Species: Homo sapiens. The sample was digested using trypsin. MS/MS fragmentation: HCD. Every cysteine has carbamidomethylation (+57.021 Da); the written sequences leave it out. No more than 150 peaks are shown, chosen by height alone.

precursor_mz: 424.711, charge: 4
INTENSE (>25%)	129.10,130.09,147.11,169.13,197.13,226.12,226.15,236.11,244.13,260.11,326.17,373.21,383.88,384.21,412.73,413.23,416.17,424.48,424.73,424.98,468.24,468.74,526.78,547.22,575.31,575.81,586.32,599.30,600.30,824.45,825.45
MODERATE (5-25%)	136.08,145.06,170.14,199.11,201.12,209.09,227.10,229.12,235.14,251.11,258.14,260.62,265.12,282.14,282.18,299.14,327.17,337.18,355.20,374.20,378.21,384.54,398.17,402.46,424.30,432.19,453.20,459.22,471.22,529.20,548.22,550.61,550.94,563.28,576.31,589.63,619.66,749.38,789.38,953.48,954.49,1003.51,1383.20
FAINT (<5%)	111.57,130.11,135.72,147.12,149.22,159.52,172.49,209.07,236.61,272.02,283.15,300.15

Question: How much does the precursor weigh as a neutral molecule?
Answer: Subtract 1.00728 from the m/z and multiply the result by 4: 1694.815 Da.

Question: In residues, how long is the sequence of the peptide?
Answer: 15 amino acid residues.

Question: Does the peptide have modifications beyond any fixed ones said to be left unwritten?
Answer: Yes, this peptide carries deamidation on N3.

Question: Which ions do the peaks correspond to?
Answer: 147.11 is y1 | 373.21 is y3 | 599.30 is y5 | 300.15 is y5^2+ | 824.45 is y7 | 412.73 is y7^2+ | 953.48 is y8 | 526.78 is y9^2+ | 575.31 is y10^2+ | 383.88 is y10^3+ | 244.13 is b2 | 416.17 is b4 | 547.22 is b5 | 129.10 is y1-H2O | 130.09 is y1-NH3 | 258.14 is y2-H2O | 355.20 is y3-H2O | 468.24 is y8-H2O^2+ | 226.12 is b2-H2O | 227.10 is b2-NH3 | 398.17 is b4-H2O | 529.20 is b5-H2O | 169.13 is PV-CO internal | 197.13 is PV internal | 201.12 is VE-CO internal | 226.15 is PK internal | 229.12 is VE internal | 326.17 is PVE internal | 432.19 is KN(deam)GM internal | 453.20 is PEPE internal | 130.11 is y1-H2O isotope | 170.14 is PV-CO internal isotope | 327.17 is PVE internal isotope | 384.21 is y10^3+ isotope | 384.54 is y10^3+ 2nd isotope | 413.23 is y7^2+ isotope | 468.74 is y8-H2O^2+ isotope | 548.22 is b5 isotope | 575.81 is y10^2+ isotope | 576.31 is y10^2+ 2nd isotope | 600.30 is y5 isotope | 825.45 is y7 isotope | 954.49 is y8 isotope

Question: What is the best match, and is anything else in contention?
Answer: DKN(deam)GMPVEPKPEPEK
Estimated confidence: very strong

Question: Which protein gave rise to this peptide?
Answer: Nuclear receptor coactivator 4 (NCOA4, Q13772), residues 438 to 452.

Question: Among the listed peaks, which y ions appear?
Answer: y1, y3, y5, y7, y8, y9 and y10.